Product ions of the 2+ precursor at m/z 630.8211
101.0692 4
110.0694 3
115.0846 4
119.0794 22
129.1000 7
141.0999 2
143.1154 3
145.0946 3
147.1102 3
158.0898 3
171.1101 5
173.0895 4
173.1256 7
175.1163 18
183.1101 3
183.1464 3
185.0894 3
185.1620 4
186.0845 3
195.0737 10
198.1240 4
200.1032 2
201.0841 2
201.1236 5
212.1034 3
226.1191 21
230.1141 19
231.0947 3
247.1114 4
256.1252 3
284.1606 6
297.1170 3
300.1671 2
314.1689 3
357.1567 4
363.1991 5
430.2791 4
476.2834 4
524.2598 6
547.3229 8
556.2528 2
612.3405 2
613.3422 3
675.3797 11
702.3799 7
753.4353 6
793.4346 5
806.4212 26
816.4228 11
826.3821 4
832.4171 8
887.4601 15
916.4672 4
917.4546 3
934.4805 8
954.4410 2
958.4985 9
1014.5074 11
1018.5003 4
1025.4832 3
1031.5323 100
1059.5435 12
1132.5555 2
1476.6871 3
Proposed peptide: TQPQMQAITSR [secure]
Modified residues: none
Elemental formula: C51H89N17O18S
Calculated mass: 1259.6292 Da
Intensity explained: 48%
Cleavages seen: 7 of 10
Protein's organism: Streptomyces rimosus
Residues whose order the peaks leave open: T1-Q2, T9-R11
Peaks accounted for:
198.1240,QP-CO internal
200.1032,QA internal
212.1034,b2-H2O
226.1191,QP internal
230.1141,b2
357.1567,PQM internal
363.1991,y3
476.2834,y4
547.3229,y5
556.2528,PQMQA internal
675.3797,y6
806.4212,y7
916.4672,y8-H2O
917.4546,y8-NH3
934.4805,y8
1014.5074,y9-NH3
1031.5323,y9

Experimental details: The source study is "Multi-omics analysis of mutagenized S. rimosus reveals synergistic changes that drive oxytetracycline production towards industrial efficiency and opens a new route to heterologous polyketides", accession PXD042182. The sample comes from Streptomyces rimosus subsp. rimosus. Peptides were produced with trypsin as the protease. Acquisition instrument: Q Exactive HF. Where isotope peaks gave a fragment's charge, it was converted to its singly charged m/z.